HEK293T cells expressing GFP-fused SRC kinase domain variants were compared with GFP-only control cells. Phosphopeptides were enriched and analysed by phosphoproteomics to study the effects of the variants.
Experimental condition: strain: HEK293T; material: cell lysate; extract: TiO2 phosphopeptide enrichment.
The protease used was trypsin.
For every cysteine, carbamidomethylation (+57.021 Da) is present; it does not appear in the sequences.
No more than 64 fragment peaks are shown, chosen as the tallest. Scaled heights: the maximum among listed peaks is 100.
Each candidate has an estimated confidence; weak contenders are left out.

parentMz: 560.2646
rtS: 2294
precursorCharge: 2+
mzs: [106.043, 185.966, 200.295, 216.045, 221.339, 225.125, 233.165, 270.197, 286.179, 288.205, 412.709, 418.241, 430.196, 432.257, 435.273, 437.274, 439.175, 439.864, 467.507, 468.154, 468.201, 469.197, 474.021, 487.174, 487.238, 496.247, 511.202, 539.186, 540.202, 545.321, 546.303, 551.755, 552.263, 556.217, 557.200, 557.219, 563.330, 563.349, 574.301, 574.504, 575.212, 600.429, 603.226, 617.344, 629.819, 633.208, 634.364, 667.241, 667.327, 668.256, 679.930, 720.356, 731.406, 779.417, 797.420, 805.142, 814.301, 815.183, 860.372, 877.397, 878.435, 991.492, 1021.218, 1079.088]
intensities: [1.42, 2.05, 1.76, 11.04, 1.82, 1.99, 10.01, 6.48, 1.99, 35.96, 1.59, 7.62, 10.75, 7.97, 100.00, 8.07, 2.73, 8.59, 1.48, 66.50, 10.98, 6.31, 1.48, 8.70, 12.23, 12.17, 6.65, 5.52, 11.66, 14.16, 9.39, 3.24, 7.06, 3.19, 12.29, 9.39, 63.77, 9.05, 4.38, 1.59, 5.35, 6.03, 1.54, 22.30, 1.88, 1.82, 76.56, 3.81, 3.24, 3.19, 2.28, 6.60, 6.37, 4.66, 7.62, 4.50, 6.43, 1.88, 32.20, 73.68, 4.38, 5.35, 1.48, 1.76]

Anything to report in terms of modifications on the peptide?
Yes. What should be reported: phosphorylation on Y3.

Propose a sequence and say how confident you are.
- ELY[Phospho]AQFLR (0.99)

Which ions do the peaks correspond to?
225.125: b2-H2O+; 288.205: y2+; 418.241: y3-NH3+; 435.273: y3+; 468.154: b3-H2O+; 487.238: y7-NH3++; 539.186: b4-H2O+; 545.321: y4-H2O+; 546.303: y4-NH3+; 551.755: precursor-NH3++; 556.217: internal LY[Phospho]AQ; 557.200: b4+; 563.330: y4+; 617.344: y5-NH3+; 634.364: y5+; 667.241: b5-H2O+; 860.372: y6-NH3+; 877.397: y6+

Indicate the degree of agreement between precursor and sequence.
A theoretical m/z of 560.2654 puts the error at -1.4 ppm.

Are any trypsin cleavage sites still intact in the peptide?
None were missed.